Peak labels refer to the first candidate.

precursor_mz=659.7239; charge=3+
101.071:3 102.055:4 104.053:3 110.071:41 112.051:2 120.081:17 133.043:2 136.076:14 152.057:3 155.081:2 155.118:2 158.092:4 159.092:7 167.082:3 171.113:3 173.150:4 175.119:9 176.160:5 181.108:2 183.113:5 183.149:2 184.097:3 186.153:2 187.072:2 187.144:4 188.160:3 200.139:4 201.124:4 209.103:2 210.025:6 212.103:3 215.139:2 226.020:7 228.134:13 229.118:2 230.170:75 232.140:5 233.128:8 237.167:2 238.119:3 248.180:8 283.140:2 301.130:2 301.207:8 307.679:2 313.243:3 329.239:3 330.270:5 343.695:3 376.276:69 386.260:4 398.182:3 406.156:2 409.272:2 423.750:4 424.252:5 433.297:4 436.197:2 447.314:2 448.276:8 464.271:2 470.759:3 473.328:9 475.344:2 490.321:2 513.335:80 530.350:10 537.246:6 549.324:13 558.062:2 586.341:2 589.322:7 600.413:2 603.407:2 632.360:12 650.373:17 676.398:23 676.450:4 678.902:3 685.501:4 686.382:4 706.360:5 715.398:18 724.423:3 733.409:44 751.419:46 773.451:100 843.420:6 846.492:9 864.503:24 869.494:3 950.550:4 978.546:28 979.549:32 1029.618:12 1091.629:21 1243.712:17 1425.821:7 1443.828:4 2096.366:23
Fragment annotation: y1 +K(+229.16) at 376.28 | y2 +H at 513.34 | y3 +Y at 676.40 | y4 +P at 773.45 | b1 +(+229.16)-A at 301.21 | b2 +F at 448.28 | b3 +T at 549.32 | b4 +T at 650.37 | b5 +T at 751.42 | b6 +L at 864.50 | b7 +N at 978.55 | b8 +L at 1091.63 | b4-H2O at 632.36 | b5-H2O at 733.41 | b6-H2O at 846.49 | a7 at 950.55 | TL-CO internal at 187.14 | LN-CO internal at 200.14 | TL internal at 215.14 | LN internal at 228.13 | YH internal at 301.13 | PYH internal at 398.18 | imm(H) at 110.07 | imm(F) at 120.08 | imm(Y) at 136.08 | cleaved tag at 230.17 | b7 13C at 979.55
Top hit: (+229.16)-AFTTTLNLLPYHK(+229.16) (prob. 0.99)
Formula: C88[13C]8H151N19[15N]2O23 | Calculated mass: 1976.1501 Da | Matched intensity: 68% | Bond coverage: 12 of 12 | Species: Homo sapiens

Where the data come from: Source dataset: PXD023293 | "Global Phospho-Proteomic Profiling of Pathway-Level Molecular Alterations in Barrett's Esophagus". Source species: Homo sapiens. Experimental condition: material: esophageal biopsy; multiplexed: Barrett's esophagus, paired adjacent normal and non-Barrett's control biopsies. Protease for the digest: trypsin. The instrument was Q Exactive HF-X. Fragment m/z values are singly charged equivalents where a charge could be assigned, and as recorded otherwise.